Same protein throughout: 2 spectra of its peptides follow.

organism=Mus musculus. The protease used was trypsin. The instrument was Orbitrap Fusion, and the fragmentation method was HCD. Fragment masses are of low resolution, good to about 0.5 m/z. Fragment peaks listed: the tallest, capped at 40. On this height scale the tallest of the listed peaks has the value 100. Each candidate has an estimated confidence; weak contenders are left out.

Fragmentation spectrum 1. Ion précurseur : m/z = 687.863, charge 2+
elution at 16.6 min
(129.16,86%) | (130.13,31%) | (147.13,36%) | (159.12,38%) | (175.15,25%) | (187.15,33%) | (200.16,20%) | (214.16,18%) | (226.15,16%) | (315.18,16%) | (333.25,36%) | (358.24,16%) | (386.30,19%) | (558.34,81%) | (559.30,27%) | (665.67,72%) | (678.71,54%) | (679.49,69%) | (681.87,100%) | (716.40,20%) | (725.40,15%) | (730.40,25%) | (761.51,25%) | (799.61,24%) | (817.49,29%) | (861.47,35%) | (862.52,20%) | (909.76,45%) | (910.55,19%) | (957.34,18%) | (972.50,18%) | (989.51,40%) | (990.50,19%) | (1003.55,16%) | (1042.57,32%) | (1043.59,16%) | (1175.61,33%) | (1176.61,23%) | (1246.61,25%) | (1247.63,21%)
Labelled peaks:
y1-H2O	129.16
y1	147.13
imm W	159.12
b2	200.16
y2-H2O	315.18
y2	333.25
a4	358.24
b4	386.30
y5	558.34
y5 13C	559.30
precursor-H2O++	678.71
b7	716.40
y7	730.40
b8	817.49
y8	861.47
y8 13C	862.52
y9-NH3	972.50
y9	989.51
y9 13C	990.50
b11	1042.57
b11 13C	1043.59
y11	1175.61
y11 13C	1176.61
y12	1246.61
y12 13C	1247.63
Ranked matches:
#1 KASVQMATPGAWK	0.99

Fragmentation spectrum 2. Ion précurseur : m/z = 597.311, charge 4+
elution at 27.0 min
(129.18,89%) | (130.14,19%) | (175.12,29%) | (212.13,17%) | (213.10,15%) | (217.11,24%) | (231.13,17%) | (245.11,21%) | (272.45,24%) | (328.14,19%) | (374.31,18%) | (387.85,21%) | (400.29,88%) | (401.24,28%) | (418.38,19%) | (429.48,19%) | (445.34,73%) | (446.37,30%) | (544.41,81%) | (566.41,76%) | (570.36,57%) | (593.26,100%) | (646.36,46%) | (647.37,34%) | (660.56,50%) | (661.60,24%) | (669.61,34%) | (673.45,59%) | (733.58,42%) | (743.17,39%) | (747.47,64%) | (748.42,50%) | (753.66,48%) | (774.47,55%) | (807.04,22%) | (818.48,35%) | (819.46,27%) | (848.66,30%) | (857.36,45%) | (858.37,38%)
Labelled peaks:
y1-H2O	129.18
y3	374.31
y7++	387.85
y4	445.34
y4 13C	446.37
y5	544.41
y6	673.45
b6	733.58
b13++	743.17
y20+++ or y14++	753.66
y7	774.47
b14++	807.04
b15++	857.36
Ranked matches:
#1 KFSLKEFGETTSEQTEVAARK	0.99

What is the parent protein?
Supervillin (Svil, Q8K4L3).